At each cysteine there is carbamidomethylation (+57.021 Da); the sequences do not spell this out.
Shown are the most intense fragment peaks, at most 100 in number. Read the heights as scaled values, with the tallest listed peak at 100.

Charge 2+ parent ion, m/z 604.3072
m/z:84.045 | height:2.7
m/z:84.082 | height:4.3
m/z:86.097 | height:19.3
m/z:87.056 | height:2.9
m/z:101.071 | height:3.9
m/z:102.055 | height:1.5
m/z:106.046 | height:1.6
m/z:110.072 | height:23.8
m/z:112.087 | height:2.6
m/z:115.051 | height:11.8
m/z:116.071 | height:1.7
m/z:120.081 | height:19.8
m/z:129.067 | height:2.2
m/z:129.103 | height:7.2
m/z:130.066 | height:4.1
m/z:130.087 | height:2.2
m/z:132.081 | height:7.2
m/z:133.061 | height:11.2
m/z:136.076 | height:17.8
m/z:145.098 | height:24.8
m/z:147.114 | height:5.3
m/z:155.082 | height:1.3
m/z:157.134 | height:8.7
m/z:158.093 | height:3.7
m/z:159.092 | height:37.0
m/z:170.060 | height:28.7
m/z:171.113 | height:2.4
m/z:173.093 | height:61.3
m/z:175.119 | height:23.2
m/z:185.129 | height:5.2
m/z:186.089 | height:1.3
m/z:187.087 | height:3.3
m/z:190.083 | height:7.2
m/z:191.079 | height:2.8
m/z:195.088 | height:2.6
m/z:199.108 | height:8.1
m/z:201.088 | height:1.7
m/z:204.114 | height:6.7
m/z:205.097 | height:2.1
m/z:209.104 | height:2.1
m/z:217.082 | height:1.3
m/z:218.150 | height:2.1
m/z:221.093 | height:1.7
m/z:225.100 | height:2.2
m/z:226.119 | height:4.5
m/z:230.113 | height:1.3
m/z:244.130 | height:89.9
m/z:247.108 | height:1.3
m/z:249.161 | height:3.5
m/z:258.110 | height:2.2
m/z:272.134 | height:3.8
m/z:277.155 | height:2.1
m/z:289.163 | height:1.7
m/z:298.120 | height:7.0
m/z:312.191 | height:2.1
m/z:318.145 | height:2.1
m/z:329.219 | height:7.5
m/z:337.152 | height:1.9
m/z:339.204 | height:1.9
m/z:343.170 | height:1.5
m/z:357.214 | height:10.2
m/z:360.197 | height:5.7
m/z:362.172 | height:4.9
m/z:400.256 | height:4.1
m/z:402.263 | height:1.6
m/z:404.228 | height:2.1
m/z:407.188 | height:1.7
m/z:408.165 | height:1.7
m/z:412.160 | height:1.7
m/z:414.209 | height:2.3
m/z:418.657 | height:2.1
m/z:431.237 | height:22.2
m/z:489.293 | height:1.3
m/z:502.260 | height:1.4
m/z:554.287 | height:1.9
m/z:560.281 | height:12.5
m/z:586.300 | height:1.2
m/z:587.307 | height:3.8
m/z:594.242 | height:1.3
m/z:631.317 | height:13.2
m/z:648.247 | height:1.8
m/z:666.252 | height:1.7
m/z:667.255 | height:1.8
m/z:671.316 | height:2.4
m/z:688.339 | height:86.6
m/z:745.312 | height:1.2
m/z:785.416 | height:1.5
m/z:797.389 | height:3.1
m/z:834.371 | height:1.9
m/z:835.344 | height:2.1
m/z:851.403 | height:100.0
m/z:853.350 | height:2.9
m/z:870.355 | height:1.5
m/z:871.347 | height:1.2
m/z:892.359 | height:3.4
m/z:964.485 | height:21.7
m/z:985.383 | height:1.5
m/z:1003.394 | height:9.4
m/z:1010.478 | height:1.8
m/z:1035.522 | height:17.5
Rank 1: TAALYGAEAANR
Estimated probability: 99%
Elemental formula: C51H82N16O18 | Calculated monoisotopic mass: 1206.5993 Da | Precursor error: +0.5 ppm | Explained intensity: 67% | Backbone bonds with an ion: 10 of 11 | Taxon: Streptomyces rimosus | Residues the ladder does not order: T1-A2
Marked peaks: {"y1": 175.119, "y2": 289.163, "y3": 360.197, "y4": 431.237, "y5": 560.281, "y6": 631.317, "y7": 688.339, "y8": 851.403, "y9": 964.485, "y10": 1035.522, "b2": 173.093, "b3": 244.130, "b4": 357.214, "y1-NH3": 158.093, "y2-NH3": 272.134, "y3-NH3": 343.170, "y4-NH3": 414.209, "y7-NH3": 671.316, "y8-NH3": 834.371, "b2-H2O": 155.082, "b3-H2O": 226.119, "b4-H2O": 339.204, "a2": 145.098, "a4": 329.219, "internal GA-CO": 101.071, "internal GA": 129.067, "internal AL-CO": 157.134, "internal AL": 185.129, "internal AN": 186.089, "internal AE": 201.088, "internal YG": 221.093, "internal LY-CO": 249.161, "internal GAE": 258.110, "internal LY": 277.155, "immonium E-H2O": 84.045, "immonium L/I": 86.097, "immonium N": 87.056, "immonium E": 102.055, "immonium R-NH3": 112.087, "immonium Y": 136.076}

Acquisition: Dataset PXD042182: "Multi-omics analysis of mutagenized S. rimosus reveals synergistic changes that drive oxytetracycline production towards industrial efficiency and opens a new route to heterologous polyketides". Material from Streptomyces rimosus subsp. rimosus was analysed. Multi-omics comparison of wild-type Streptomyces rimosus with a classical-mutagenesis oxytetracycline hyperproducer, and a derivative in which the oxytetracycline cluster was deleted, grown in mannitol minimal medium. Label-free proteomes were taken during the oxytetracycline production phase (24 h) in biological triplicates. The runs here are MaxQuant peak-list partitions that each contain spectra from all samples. Conditions of this sample: material: cells. Protease for the digest: trypsin. The data come from Q Exactive HF. Fragments with a clear isotope pattern were recalculated as singly charged ions.